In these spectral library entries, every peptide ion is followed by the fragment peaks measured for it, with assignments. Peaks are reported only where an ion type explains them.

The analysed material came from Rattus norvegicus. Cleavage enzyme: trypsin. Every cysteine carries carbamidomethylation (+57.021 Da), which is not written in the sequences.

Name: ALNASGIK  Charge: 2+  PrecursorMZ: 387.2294
129.10 19 y1-H2O+
130.09 16 y1-NH3+
147.11 26 y1+
157.13 100 a2+
158.09 11 int(NA-CO)
185.13 14 b2+
186.09 19 int(NA)
198.09 4 int(ASG-H2O)
216.10 3 int(ASG)
228.13 5 int(LN)
255.11 4 int(NAS-H2O)
260.20 6 y2+
273.12 2 int(NAS)
299.17 3 b3+
317.22 12 y3+
330.14 13 int(NASG)
404.25 17 y4+
457.28 2 y5-H2O+
475.29 14 y5+
572.30 12 y6-NH3+
589.33 35 y6+
685.39 2 y7-NH3+
702.41 4 y7+
Match probability: 0.99

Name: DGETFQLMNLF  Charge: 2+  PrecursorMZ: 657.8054
101.07 11 Q immonium
102.06 20 E immonium
104.05 20 M immonium
120.08 100 F immonium
145.06 4 a2+
166.09 38 y1+
173.06 11 b2+
279.17 9 y2+
302.10 12 b3+
359.17 10 int(LMN)
377.18 4 int(TFQ)
385.14 10 b4-H2O+
403.15 7 b4+
532.20 7 b5-H2O+
791.36 7 b7+
Match probability: 0.99